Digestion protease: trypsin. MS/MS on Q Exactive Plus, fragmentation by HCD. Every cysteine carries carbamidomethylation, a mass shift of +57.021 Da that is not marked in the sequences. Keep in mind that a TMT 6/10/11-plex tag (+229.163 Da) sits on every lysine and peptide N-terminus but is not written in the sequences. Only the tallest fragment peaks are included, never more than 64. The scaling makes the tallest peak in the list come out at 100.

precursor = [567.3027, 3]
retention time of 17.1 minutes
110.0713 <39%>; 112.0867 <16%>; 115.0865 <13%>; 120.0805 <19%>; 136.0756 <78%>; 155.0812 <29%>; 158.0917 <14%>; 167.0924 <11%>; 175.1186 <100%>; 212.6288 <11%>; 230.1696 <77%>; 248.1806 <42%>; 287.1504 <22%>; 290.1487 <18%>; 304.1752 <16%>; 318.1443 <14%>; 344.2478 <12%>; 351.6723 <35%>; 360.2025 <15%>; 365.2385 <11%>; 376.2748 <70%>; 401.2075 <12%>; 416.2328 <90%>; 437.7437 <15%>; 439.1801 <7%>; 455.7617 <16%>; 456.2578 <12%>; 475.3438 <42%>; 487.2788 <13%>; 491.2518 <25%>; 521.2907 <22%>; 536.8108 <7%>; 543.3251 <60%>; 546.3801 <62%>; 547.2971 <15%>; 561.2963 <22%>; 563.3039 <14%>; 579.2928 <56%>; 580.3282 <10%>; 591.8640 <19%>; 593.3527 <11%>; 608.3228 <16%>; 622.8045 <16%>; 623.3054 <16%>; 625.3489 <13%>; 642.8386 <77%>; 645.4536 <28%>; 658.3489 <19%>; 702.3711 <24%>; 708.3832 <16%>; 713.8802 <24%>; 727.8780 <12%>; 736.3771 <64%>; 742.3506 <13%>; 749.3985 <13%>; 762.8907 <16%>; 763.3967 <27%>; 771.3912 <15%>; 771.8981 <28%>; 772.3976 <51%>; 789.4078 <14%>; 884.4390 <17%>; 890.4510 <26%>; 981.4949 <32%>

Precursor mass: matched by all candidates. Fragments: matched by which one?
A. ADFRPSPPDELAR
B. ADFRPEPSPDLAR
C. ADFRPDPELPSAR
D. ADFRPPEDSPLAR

ADFRPPEDSPLAR, option D. The number of matched b and y ions is 10 for A, 11 for B, 12 for C and 14 for D.

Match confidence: 99%
Labelled peaks:
mz,ion
175.12,y1+
543.33,y5+
658.35,y6+
884.44,y8+
981.49,y9+
491.25,y9++
642.84,y11++
416.23,b2+
563.30,b3+
360.20,b4++
579.29,b8++
622.80,b9++
727.88,b11++
763.40,b12++
158.09,y1-NH3+
702.37,b4-NH3+
561.30,precursor-H2O+++
439.18,internal PPED
112.09,immonium R-NH3
120.08,immonium F
230.17,cleaved tag
623.31,b9++ 13C